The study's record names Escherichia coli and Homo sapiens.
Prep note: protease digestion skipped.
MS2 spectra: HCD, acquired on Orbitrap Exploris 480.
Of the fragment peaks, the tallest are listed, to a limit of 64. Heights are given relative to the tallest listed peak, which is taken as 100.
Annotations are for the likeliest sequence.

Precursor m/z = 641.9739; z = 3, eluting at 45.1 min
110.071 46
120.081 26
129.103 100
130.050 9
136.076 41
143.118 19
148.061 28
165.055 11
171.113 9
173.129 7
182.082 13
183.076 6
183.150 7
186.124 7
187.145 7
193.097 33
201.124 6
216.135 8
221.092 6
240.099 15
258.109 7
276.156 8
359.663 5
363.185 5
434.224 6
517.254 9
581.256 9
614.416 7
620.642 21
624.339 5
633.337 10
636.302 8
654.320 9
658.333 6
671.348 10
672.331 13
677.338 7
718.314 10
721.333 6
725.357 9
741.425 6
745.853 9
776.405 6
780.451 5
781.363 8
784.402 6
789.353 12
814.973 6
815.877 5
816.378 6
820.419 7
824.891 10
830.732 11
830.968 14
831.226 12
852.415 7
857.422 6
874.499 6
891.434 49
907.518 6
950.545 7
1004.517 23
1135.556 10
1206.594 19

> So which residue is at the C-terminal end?
Glutamate (E).

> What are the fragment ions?
148.061 -> y1 +E; 276.156 -> y2 +K; 363.185 -> y3 +S; 434.224 -> y4 +A; 581.256 -> y5 +M(ox); 718.314 -> y6 +H; 359.663 -> y6(2+); 789.353 -> y7 +A; 852.415 -> y15(2+); 221.092 -> b2 +GY; 677.338 -> b6; 776.405 -> b7 +V; 891.434 -> b8 +D; 1004.517 -> b9 +L; 1135.556 -> b10 +M; 1206.594 -> b11 +A; 672.331 -> b12(2+) +H; 745.853 -> b13(2+) +M(ox); 781.363 -> b14(2+) +A; 824.891 -> b15(2+) +S; 130.050 -> y1-H2O; 654.320 -> y6-CH4SO; 725.357 -> y7-CH4SO; 820.419 -> y15-CH4SO(2+); 815.877 -> b15-H2O(2+); 816.378 -> b15-NH3(2+); 193.097 -> a2; 620.642 -> precursor-CH4SO(3+); 636.302 -> precursor-NH3(3+); 216.135 -> internal-SK; 110.071 -> imm H; 136.076 -> imm Y

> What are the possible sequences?
GYSNRVVDLMAHM(ox)ASKE - 99%

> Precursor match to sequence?
+1.0 ppm, based on a calculated m/z of 641.9732.

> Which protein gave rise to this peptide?
Glyceraldehyde-3-phosphate dehydrogenase (GAPDH, P04406, Homo sapiens), residues 319 to 335.

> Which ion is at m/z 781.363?
At m/z 781.363 the ion is b14(2+), which denotes the first 14 residues (GYSNRVVDLMAHMA), charge 2+.